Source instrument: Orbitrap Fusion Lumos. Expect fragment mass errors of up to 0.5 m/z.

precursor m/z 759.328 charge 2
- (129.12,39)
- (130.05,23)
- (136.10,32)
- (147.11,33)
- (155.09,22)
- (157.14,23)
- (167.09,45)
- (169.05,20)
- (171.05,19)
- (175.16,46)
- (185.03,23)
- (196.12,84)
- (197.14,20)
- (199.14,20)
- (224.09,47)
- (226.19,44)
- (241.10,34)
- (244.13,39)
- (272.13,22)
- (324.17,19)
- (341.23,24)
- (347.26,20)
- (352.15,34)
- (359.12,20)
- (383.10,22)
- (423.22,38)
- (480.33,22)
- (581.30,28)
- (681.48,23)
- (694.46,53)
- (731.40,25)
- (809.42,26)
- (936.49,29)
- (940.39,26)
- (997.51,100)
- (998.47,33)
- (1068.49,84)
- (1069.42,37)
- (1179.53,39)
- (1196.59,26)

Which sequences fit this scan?
GS[Phospho]PQAGMDLSFATR (very high)

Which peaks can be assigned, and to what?
y_1-H2O	157.14
y_1	175.16
b_3-H3PO4	224.09
y_3	347.26
b_4-H3PO4	352.15
b_5-H3PO4	423.22
b_6-H3PO4	480.33
y_5	581.30
y_6	694.46
y_7	809.42
y_8	940.39
y_9	997.51
y_9 iso1	998.47
y_10	1068.49
y_10 iso1	1069.42
y_11	1196.59

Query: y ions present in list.
y1, y3, y5, y6, y7, y8, y9, y10 and y11.

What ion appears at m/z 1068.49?
mz=1068.49; ion=y_10; description=the last 10 residues (AGMDLSFATR), charge 1+

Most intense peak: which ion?
m/z 997.51 is identified as y_9, representing the last 9 residues (GMDLSFATR), charge 1+.

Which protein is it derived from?
Beta-1-syntrophin (Sntb1, Q99L88), residues 387 to 400.